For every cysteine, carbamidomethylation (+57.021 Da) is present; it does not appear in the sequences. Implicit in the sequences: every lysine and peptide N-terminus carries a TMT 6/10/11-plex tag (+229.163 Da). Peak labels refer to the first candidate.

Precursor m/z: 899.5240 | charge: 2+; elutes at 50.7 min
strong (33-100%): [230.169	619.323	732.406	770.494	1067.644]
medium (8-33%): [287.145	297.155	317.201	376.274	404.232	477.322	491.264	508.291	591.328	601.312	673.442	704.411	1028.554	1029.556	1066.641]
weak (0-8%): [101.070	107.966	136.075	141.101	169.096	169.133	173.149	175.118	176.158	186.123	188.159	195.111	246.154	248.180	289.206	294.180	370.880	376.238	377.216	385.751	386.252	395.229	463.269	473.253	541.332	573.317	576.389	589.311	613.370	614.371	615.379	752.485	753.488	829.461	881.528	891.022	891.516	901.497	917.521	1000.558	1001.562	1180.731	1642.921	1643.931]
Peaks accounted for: {"376.274": "y1 +K", "477.322": "y2 +T", "576.389": "y3 +V", "673.442": "y4 +P", "770.494": "y5 +P", "1066.641": "y8 +PAQ", "317.201": "b1 +S", "404.232": "b2 +S", "491.264": "b3 +S", "619.323": "b4 +Q", "732.406": "b5 +I", "829.461": "b6 +P", "1028.554": "b8 +AQ", "752.485": "y5-H2O", "881.528": "y6-NH3", "473.253": "b3-H2O", "601.312": "b4-H2O", "289.206": "a1", "376.238": "a2", "463.269": "a3", "591.328": "a4", "704.411": "a5", "1000.558": "a8", "141.101": "internal PA-CO", "169.096": "internal PA", "195.111": "internal PP", "294.180": "internal PPV", "297.155": "internal PAQ", "395.229": "internal PPVT", "101.070": "immonium Q", "230.169": "whole tag", "1001.562": "a8 M+1"}
Rank 1: SSSQIPAQPPVTK - confident, 99%
Chemical formula: C74[13C]8H138N18[15N]2O24
Monoisotopic mass: 1797.0402 Da
Precursor mass error: -3.8 ppm
Share of listed intensity explained: 77%
From protein: Protein PRRC2C (Prrc2c, Q3TLH4)
Location: 376-388
Taxon: Mus musculus
Residues the ladder does not order: A7-Q8

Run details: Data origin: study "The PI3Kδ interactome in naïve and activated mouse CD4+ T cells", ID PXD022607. This one is from Mus musculus. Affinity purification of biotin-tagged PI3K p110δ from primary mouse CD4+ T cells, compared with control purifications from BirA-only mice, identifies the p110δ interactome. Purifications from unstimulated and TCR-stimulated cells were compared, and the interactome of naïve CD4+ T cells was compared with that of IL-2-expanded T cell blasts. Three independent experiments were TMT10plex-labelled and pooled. Conditions of this sample: material: CD4+ T cell blasts; extract: streptavidin affinity purification; mixed: p110δ-AviTag vs control pull-down, unstimulated vs TCR-stimulated. Peptides were produced with trypsin as the protease. MS2 spectra: HCD, acquired on Q Exactive Plus.